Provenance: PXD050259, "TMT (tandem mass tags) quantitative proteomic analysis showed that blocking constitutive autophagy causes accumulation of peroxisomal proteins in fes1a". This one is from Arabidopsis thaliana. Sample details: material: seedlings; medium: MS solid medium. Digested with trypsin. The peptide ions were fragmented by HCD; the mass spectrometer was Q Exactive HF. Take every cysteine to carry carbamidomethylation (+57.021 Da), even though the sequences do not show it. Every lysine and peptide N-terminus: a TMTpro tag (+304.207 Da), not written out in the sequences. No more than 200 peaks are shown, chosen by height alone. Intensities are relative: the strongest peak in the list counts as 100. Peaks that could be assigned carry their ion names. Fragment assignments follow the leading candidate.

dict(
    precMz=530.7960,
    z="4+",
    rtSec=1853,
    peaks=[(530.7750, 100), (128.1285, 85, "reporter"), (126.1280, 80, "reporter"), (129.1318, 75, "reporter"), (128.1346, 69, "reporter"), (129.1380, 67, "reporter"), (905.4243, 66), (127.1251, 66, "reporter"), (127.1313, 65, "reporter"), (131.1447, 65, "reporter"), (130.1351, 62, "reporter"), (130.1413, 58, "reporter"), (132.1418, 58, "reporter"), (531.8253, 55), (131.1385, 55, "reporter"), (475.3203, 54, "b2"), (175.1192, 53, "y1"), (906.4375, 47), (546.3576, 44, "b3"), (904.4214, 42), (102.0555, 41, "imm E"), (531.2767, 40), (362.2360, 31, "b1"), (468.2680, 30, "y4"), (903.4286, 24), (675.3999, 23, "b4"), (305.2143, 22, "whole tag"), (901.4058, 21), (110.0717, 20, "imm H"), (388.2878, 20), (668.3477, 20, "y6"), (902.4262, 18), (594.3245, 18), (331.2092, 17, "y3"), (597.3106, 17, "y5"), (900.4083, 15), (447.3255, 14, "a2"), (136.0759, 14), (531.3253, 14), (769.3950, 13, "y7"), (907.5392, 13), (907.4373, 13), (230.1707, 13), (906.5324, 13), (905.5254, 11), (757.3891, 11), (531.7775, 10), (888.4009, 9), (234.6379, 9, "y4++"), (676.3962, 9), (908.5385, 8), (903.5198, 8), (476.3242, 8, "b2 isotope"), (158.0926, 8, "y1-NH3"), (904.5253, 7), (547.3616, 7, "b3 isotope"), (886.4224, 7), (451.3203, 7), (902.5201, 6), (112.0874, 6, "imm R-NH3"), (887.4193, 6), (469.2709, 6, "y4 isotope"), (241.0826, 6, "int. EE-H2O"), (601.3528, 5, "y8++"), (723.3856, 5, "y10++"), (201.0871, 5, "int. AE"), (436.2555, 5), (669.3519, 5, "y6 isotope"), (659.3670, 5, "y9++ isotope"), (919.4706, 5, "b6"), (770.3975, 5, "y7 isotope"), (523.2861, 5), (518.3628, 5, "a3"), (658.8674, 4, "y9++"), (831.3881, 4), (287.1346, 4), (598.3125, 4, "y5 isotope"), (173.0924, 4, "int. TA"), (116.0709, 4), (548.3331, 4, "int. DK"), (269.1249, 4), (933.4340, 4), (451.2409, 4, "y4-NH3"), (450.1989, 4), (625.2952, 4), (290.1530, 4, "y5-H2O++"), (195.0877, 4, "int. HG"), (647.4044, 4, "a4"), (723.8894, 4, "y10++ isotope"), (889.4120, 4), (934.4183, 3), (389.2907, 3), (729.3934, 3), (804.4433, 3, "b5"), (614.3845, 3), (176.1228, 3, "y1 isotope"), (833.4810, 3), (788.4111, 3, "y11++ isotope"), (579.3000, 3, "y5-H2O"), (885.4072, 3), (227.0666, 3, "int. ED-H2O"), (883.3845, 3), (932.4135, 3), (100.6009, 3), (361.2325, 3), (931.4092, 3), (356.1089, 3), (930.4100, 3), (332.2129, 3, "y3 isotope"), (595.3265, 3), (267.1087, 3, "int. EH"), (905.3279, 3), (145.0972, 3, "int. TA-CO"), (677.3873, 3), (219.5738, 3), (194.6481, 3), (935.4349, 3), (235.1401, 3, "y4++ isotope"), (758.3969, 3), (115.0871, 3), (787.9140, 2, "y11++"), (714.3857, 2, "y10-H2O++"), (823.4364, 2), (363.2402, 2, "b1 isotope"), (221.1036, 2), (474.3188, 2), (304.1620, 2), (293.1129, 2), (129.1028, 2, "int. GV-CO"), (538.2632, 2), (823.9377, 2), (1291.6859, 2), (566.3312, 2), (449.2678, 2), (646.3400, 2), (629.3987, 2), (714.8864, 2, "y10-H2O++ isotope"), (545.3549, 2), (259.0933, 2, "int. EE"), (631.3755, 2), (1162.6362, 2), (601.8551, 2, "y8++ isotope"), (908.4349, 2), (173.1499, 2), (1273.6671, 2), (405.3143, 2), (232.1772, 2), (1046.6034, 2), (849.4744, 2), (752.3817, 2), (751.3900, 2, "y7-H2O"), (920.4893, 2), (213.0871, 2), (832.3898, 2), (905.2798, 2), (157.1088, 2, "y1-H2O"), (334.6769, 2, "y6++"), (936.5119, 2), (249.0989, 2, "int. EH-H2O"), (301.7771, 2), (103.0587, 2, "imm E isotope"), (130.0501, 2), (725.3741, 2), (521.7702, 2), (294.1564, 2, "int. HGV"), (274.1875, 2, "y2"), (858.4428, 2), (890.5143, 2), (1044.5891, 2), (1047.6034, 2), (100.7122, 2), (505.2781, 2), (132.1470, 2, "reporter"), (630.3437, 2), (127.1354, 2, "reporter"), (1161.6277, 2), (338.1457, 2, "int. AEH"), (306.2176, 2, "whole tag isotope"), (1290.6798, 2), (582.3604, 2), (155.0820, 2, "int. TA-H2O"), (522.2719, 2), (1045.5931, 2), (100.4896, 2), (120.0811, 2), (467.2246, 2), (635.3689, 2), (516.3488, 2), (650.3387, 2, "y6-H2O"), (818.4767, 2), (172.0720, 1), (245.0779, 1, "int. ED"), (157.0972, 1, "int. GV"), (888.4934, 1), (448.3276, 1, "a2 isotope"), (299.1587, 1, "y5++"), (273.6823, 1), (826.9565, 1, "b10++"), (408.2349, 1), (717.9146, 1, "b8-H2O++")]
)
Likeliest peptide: GLAEEDKTAEHGVR [0.99]
Error: +1.4 ppm; Matched intensity: 62%; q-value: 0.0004; Precursor neutral mass: 2119.155 Da; Order not shown by the fragments: none